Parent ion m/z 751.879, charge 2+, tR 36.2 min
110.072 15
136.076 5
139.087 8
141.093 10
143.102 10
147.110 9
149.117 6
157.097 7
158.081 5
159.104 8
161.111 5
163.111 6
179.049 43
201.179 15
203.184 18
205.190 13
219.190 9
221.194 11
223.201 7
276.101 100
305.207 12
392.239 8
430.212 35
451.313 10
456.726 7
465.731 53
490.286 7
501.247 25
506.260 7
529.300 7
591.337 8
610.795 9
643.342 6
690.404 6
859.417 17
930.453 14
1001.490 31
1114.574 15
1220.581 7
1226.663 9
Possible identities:
1) (+304.21)-SHNTDAALLPC(+57.02): 99%
Elemental formula: C56[13C]7H103N18[15N]O21S
Backbone bonds with an ion: 9 of 10
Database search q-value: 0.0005
Specificity: one end was not made by the enzyme
Order not fixed by the main ion series: T4-D5
Fragment ions:
| m/z | ion |
|---|---|
| 110.072 | immonium H |
| 179.049 | y_1 |
| 276.101 | y_2 |
| 392.239 | b_1 |
| 430.212 | b_5^2 |
| 456.726 | b_6-H2O^2 |
| 465.731 | b_6^2 |
| 501.247 | b_7^2 |
| 529.300 | b_2 |
| 643.342 | b_3 |
| 859.417 | b_5 |
| 930.453 | b_6 |
| 1001.490 | b_7 |
| 1114.574 | b_8 |

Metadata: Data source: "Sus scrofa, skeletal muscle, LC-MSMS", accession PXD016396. In terms of species, the sample is from Sus scrofa domesticus. Experimental condition: run type: fraction series; strain: Duroc x Landrace x Large White crossbred; material: longissimus dorsi skeletal muscle; multiplexed diets: control (1.31% lysine), lysine deficiency (0.83% lysine), lysine rescue, pooled reference; fraction: 10. Digestion protease: trypsin. Acquisition details: instrument Orbitrap Fusion, fragmentation HCD.